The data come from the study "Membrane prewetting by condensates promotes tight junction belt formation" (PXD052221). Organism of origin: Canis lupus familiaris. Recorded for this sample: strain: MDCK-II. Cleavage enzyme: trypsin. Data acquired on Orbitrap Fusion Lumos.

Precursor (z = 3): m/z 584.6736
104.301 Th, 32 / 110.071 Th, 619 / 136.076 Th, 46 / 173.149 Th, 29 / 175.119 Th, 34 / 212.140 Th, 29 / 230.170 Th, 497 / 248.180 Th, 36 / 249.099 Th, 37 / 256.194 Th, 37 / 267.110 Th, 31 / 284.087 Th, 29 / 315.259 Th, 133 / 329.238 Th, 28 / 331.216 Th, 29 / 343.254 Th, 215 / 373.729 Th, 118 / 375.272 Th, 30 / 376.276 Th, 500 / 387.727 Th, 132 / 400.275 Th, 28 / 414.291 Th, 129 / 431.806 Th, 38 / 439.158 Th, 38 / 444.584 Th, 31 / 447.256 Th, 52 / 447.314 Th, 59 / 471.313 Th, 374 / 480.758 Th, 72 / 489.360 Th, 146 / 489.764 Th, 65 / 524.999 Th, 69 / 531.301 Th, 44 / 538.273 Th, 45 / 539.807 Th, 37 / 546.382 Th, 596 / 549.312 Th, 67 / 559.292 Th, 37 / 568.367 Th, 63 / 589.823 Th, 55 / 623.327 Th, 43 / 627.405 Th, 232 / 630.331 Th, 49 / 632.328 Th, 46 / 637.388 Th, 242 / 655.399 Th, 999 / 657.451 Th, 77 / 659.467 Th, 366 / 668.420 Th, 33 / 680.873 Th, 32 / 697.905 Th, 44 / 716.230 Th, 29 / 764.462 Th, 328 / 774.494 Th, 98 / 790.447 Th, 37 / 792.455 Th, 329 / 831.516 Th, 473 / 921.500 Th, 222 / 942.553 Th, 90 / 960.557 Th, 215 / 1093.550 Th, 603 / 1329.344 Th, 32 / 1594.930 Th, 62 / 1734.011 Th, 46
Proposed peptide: (+229.16)-IAGPSHEGDLGLK(+229.16) (firm)
Error: +0.4 ppm
Backbone bonds with an ion: 12 of 12
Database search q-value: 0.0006
Observed mass: 1750.999 Da
What each peak is: 110.071 is imm. H | 230.170 is whole tag | 249.099 is internal HE-H2O | 267.110 is internal HE | 315.259 is a1 | 343.254 is b1 | 376.276 is y1 | 387.727 is b6-H2O++ | 414.291 is b2 | 439.158 is internal HEGD | 471.313 is b3 | 480.758 is b8-H2O++ | 489.360 is y2 | 489.764 is b8++ | 538.273 is b9-H2O++ | 546.382 is y3 | 549.312 is y8++ | 568.367 is b4 | 623.327 is b11-H2O++ | 627.405 is a5 | 632.328 is b11++ | 637.388 is b5-H2O | 655.399 is b5 | 659.467 is y4 | 764.462 is a6 | 774.494 is y5 | 792.455 is b6 | 831.516 is y6 | 921.500 is b7 | 942.553 is y7-H2O | 960.557 is y7 | 1093.550 is b9